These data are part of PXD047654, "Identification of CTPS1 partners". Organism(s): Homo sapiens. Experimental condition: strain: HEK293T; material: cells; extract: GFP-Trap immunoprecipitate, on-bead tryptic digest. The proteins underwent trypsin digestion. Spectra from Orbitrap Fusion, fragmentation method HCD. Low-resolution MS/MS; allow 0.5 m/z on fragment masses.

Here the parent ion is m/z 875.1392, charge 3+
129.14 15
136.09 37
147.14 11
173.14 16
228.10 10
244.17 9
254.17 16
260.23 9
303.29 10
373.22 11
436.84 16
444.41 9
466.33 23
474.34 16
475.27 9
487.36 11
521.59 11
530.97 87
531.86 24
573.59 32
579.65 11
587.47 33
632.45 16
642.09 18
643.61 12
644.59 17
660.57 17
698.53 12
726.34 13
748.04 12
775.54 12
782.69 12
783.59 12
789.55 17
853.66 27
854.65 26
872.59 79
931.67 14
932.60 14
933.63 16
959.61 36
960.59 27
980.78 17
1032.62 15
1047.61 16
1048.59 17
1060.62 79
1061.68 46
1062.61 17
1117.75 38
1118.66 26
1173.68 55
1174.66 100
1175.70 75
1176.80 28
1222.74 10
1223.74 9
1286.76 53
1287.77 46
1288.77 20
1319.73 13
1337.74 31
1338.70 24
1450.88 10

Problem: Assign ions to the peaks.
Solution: y1 +K at 147.14 | y2 +L at 260.23 | y4 +TI at 474.34 | y7 +TAE at 775.54 | y8 +P at 872.59 | y8++ at 436.84 | y9 +S at 959.61 | y11 +GT at 1117.75 | y12 +G at 1174.66 | y13 +Y at 1337.74 | y14 +L at 1450.88 | y14++ at 726.34 | b2 +AT at 173.14 | b4 +VT at 373.22 | b5 +A at 444.41 | b9 at 931.67 | b9++ at 466.33 | b11 +EL at 1173.68 | b11++ at 587.47 | b12 +L at 1286.76 | y1-H2O at 129.14 | y13-H2O at 1319.73 | y13-H2O++ at 660.57 | b3-H2O at 254.17 | a3 at 244.17 | a10 at 1032.62 | b10++ or y10++ at 530.97 | y15++ or b15++ at 782.69 | y10 or b10 at 1060.62 | imm(Y) at 136.09 | y11 isotope at 1118.66 | y12 isotope at 1175.70 | b12 isotope at 1287.77 | y13 isotope at 1338.70

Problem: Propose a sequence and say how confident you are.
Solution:
1. ATVTAM[Oxidation]IARELLYGGTSPTAETILK [0.99]

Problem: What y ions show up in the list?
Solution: y1, y2, y4, y7, y8, y9, y11, y12, y13 and y14.